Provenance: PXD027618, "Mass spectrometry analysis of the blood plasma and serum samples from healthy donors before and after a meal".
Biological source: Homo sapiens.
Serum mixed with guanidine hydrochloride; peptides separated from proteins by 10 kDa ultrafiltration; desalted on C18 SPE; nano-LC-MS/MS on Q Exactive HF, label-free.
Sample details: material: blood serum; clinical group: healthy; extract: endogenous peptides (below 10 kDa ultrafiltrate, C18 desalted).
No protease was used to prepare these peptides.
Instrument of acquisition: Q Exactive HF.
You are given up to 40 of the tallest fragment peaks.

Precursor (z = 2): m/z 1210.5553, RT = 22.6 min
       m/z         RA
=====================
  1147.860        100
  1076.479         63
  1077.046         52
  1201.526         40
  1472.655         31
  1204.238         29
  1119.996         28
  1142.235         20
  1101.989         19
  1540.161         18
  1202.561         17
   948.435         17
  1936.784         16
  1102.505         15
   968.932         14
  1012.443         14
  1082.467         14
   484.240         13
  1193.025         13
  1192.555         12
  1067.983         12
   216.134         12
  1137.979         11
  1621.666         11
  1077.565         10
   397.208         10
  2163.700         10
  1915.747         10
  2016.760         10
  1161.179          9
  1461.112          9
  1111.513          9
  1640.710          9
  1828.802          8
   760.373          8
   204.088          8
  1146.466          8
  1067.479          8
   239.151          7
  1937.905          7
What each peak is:
y(3)	397.208
y(4)	484.240
y(8)	948.435
y(14)	1640.710
y(16)	1828.802
y(19)²⁺	1082.467
b(13)	1472.655
b(17)²⁺	968.932
b(18)²⁺	1012.443
b(19)²⁺	1076.479
b(20)²⁺	1119.996
y(20)-NH3²⁺	1137.979
b(2)-H2O	239.151
b(19)-H2O²⁺	1067.479
b(19)-NH3²⁺	1067.983
b(20)-NH3²⁺	1111.513
p-H2O²⁺	1201.526
Likeliest peptide: KQFTSSTSYNRGDSTFESKSY (0.90)
Molecular formula: C104H154N28O39
Error: +1.3 ppm
Bond coverage: 8 of 20
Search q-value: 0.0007
Organism: Homo sapiens
Measured neutral mass: 2419.096 Da
Order not shown by the fragments: K1-Q2, F3-S5, S6-T7, S8-D13, S14-E17